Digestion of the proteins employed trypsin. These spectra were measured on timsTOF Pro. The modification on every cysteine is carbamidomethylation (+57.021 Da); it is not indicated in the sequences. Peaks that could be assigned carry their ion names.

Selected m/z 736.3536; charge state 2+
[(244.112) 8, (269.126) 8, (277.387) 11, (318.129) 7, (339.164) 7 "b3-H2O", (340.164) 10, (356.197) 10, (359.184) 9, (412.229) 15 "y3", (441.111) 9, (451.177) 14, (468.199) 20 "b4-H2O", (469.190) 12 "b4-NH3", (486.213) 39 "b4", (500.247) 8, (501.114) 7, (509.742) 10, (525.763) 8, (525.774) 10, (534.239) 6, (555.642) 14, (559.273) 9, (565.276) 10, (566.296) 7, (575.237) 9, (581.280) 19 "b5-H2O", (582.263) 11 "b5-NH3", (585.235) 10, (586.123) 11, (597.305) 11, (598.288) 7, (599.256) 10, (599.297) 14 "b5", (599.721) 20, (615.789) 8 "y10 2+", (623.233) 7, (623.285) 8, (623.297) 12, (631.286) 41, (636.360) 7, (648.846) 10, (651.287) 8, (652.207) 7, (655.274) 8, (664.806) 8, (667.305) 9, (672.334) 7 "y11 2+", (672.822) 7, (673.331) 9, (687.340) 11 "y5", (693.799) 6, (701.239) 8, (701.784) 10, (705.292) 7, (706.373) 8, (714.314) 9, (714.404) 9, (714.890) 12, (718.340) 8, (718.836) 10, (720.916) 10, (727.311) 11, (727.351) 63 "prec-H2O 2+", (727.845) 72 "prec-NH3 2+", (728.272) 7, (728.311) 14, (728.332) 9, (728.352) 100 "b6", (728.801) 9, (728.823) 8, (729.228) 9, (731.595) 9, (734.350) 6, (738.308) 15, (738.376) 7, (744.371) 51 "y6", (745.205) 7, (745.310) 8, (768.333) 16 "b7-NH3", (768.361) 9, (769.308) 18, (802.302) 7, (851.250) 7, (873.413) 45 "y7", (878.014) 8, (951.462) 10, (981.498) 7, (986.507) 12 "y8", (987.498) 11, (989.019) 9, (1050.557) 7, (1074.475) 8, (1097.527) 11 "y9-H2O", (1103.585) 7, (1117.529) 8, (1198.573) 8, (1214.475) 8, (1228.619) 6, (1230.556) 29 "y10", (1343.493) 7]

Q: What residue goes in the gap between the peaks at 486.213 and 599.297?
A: Spacing 113.084 -> leucine or isoleucine (L/I), residue mass 113.084.

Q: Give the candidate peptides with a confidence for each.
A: QIDELEGQFHQK, probability 0.99

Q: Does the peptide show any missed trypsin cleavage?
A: There are none.

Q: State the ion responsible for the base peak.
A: That peak, m/z 728.352, is b6: the first 6 residues (QIDELE), charge 1+.

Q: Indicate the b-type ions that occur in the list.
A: b4, b5 and b6.